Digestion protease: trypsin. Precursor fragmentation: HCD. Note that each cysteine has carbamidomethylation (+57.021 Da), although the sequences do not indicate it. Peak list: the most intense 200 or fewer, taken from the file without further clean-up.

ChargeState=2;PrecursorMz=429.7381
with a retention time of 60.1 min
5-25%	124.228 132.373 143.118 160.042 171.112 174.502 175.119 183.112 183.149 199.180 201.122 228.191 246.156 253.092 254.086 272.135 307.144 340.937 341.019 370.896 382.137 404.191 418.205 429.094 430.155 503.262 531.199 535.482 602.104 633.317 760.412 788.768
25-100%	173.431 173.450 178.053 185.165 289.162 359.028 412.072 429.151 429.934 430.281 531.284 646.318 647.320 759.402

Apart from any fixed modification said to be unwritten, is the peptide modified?
No modifications to list.

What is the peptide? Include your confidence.
VLDLENR
Confidence: 0.99
Also possible: n/a

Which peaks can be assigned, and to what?
175.12  y(1)
185.17  a(2)
272.14  y(2)-NH3
289.16  y(2)
418.21  y(3)
531.28  y(4)
646.32  y(5)
647.32  y(5) isotope
759.40  y(6)

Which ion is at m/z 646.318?
The peak at m/z 646.318 is the ion y(5), which here means the last 5 residues (DLENR), charge 1+.

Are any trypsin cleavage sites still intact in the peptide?
Missed sites: 0.

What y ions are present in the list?
y1, y2, y3, y4, y5 and y6.